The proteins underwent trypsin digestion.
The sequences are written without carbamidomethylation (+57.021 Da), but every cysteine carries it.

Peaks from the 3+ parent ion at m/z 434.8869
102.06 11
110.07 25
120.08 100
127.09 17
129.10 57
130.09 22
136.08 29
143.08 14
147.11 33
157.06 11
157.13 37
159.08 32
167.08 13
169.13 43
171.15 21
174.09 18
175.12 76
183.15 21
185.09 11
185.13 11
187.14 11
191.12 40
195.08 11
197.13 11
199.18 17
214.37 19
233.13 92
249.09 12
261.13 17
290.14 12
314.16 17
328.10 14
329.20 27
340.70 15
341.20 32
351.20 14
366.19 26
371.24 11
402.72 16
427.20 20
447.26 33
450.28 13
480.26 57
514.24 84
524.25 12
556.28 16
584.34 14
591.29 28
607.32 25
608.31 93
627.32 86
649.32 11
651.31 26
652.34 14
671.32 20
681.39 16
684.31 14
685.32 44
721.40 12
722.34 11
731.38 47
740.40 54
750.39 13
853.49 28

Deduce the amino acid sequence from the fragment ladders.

Precursor m/z 434.8869, charge 3+, neutral mass 1301.639 Da.

The y-ion series, read from the C-terminus, with a start of 19.018 (water plus a proton):
y1 175.12: +156.10 = R
y2 290.14: +115.02 = D
y3 427.20: +137.06 = H
y4 514.24: +87.04 = S
y5 627.32: +113.08 = L/I
y6 740.40: +113.08 = L/I
y7 853.49: +113.09 = L/I
Subtract the last y ion from the whole peptide (MH+): 449.16 = a gap that this step does not resolve

These steps get as far as <449.16>LLLSHDR, leaving the gaps open. Any L could be I.

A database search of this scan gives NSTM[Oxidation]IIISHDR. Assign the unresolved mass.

- NSTM[Oxidation]: calculated 449.158, observed 449.16
Calculated mass 1301.640 Da; observed 1301.639 Da.

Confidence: 0.99
Fragment matches:
y5 627.32
y4 514.24
y1 175.12
y6 740.40
y7 853.49
immonium H 110.07
y3 427.20
a2 174.09
y5++ 314.16
y2 290.14